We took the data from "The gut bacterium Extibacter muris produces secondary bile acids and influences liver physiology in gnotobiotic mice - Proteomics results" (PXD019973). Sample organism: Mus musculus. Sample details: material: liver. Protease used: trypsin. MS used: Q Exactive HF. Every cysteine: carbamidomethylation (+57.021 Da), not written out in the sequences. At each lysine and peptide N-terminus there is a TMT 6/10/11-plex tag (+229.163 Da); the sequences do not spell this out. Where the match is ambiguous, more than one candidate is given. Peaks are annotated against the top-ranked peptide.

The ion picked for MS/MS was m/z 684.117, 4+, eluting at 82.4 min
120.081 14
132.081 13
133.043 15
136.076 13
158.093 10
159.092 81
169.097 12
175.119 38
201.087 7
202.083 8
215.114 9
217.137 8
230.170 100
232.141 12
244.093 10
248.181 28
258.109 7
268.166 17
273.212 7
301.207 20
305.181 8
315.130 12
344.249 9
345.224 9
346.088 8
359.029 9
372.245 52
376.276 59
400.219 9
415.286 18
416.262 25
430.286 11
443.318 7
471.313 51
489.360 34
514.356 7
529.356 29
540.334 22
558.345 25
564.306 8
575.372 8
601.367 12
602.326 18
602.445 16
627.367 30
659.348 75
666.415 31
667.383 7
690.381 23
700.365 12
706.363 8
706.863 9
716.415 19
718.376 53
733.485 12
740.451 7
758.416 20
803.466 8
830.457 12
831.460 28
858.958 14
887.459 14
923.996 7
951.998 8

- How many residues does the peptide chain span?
  Number of residues: 22.

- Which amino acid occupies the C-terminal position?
  It is arginine (R).

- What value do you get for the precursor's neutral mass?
  Subtract 1.00728 from the m/z and multiply the result by 4: 2732.439 Da.

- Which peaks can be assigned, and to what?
  imm C(cam)	133.04
y(1)-NH3	158.09
imm W	159.09
y(1)	175.12
internal-EA	201.09
internal-NS	202.08
y(2)-NH3	215.11
tag ion	230.17
y(2)	232.14
internal-GGE	244.09
internal-GEA	258.11
a(1)	273.21
b(1)	301.21
internal-GGEA	315.13
a(2)	344.25
y(3)	345.22
b(2)	372.25
internal-GK	415.29
y(4)	416.26
a(3)	443.32
b(3)	471.31
internal-GKV	514.36
b(4)-H2O	540.33
b(4)	558.35
internal-WGK	601.37
y(6)	602.33
y(7)	659.35
a(5)	690.38
b(5)-H2O	700.37
b(9)++	716.42
b(5)	718.38
y(8)	758.42
a(6)	803.47
b(6)	831.46
y(15)++	858.96
y(9)	887.46
b(13)++	924.00
y(16)++	952.00

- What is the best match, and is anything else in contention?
  AAVSCLWGKVNSDEVGGEALGR - 99%

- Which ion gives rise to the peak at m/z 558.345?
  m/z 558.345 is labelled b(4), which refers to the first 4 residues (AAVS), charge 1+.

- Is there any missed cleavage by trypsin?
  1 altogether: after K9.

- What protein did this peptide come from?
  Hemoglobin subunit beta-1 (Hbb-b1, P02088), residues 10 to 31; number of other genes with the same peptide: 3.